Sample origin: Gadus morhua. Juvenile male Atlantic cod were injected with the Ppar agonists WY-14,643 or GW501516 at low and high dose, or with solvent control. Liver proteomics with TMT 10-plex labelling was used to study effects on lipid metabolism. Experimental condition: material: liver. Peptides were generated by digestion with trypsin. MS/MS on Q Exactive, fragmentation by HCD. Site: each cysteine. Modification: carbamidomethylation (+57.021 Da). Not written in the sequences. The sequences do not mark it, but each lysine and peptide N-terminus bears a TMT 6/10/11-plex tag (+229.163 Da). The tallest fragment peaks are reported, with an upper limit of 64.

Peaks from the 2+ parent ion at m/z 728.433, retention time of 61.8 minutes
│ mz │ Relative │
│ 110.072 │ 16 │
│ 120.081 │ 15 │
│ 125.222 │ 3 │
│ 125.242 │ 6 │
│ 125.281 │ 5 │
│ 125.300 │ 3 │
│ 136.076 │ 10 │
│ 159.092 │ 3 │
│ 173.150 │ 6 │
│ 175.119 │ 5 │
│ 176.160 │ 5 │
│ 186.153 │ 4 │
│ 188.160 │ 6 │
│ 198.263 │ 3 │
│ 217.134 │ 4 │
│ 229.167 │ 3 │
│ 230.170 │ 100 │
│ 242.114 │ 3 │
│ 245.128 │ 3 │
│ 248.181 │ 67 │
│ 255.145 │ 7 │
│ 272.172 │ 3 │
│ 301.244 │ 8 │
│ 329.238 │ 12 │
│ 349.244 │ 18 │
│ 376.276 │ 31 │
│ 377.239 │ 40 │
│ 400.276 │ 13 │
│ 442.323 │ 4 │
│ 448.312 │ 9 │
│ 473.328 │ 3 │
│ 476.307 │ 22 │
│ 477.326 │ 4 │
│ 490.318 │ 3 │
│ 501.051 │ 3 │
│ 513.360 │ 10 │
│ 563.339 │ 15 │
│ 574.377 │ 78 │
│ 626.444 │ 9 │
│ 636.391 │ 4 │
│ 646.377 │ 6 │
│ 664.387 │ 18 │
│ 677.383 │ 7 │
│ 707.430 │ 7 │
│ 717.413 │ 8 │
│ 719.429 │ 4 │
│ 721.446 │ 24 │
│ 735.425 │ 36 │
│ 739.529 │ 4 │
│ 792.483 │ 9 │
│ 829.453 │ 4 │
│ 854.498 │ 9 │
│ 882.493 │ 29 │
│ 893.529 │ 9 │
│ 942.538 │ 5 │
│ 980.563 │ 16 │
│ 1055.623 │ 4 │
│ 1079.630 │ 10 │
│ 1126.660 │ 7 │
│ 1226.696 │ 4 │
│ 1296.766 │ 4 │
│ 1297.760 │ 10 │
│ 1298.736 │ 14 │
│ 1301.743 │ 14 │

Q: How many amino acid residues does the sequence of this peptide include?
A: It contains 9 residues.

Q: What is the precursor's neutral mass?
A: Neutral mass: 1454.851 Da; formula: (m/z − 1.00728) × 2.

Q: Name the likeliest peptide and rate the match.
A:
1. FVSTAFPTK - 0.99

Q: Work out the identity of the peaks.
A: [(120.081, "imm(F)"), (217.134, "internal-FP-CO"), (230.170, "intact tag"), (245.128, "internal-FP"), (349.244, "a1"), (376.276, "y1"), (377.239, "b1"), (448.312, "a2"), (476.307, "b2"), (477.326, "y2"), (563.339, "b3"), (574.377, "y3"), (636.391, "a4"), (646.377, "b4-H2O"), (664.387, "b4"), (707.430, "a5"), (717.413, "b5-H2O"), (719.429, "precursor-H2O^2"), (721.446, "y4"), (735.425, "b5"), (792.483, "y5"), (854.498, "a6"), (882.493, "b6"), (893.529, "y6"), (980.563, "y7"), (1079.630, "y8")]

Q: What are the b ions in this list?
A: b1, b2, b3, b4, b5 and b6.